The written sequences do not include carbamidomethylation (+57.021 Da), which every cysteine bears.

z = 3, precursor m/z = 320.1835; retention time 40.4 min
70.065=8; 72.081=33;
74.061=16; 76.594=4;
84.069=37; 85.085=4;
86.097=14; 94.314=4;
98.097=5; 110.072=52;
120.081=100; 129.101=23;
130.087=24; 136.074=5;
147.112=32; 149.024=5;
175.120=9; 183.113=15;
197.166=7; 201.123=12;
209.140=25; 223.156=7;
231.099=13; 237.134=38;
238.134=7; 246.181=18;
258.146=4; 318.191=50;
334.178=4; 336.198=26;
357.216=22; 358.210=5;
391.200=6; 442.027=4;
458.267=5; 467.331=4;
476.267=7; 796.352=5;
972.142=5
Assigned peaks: 147.11 = y1, 74.06 = y1 2+, 246.18 = y2, 476.27 = y4, 237.13 = b2, 336.20 = b3, 129.10 = y1-H2O, 130.09 = y1-NH3, 357.22 = y3-H2O, 458.27 = y4-H2O, 318.19 = b3-H2O, 209.14 = a2, 231.10 = internal TE, 72.08 = imm V, 110.07 = imm H, 120.08 = imm F
Candidates: {"HVVFTEVK": "98%"}
Modified residues: none
Elemental formula: C45H71N11O12
Calculated monoisotopic mass: 957.5284 Da
Explained intensity: 73%
Source protein: Large ribosomal subunit protein bL33C (rpmG3, P61360)
Protein positions: 42-49

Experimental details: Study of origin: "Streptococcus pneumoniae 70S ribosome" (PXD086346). Source organism: Streptococcus pneumoniae TIGR4. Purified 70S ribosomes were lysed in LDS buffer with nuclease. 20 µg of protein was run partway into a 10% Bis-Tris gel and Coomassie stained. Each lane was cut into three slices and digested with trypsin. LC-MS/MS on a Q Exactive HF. Experimental condition: strain: TIGR4; material: purified 70S ribosome; genotype: wild type; extract: in-gel trypsin digest, three gel slices. Digestion was done with trypsin. Measured on Q Exactive HF.